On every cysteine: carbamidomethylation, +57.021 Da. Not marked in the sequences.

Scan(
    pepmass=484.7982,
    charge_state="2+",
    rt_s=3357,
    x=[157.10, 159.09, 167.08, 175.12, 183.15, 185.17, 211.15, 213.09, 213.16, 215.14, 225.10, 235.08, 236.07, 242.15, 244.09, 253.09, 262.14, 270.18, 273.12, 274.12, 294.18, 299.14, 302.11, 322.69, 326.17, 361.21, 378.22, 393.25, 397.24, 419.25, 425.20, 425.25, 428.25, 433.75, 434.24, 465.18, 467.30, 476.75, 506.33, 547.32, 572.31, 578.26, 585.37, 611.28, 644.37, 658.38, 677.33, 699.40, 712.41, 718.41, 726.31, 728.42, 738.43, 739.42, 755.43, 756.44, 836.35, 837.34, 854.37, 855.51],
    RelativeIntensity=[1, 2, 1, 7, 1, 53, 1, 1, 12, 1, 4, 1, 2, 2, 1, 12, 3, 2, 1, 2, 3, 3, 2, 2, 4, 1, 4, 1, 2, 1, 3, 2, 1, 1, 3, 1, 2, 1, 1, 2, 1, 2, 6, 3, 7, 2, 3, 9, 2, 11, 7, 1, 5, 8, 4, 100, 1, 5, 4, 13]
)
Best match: LVGNTPLVR (confidence 0.99)
Molecular formula: C43H77N13O12 | Theoretical neutral mass: 967.5815 Da | Precursor error: +0.4 ppm | Intensity explained: 62% | Backbone bonds with an ion: 5 of 8 | Taxon: Aquifex aeolicus | Observed mass: 967.582 Da
Peak assignments: 157.10: internal-VG, 175.12: y1, 183.15: internal-PL-CO, 185.17: a2, 211.15: internal-PL, 213.16: b2, 270.18: b3, 273.12: internal-GNT, 419.25: y8-H2O²⁺, 428.25: y8²⁺, 467.30: y4-NH3, 585.37: y5, 738.43: y7-H2O, 739.42: y7-NH3, 756.44: y7, 855.51: y8

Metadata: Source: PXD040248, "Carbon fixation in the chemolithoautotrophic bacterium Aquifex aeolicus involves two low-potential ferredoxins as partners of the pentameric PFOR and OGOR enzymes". This one is from Aquifex aeolicus. Peptides were produced with trypsin as the protease. Data were collected with HCD fragmentation on Q Exactive.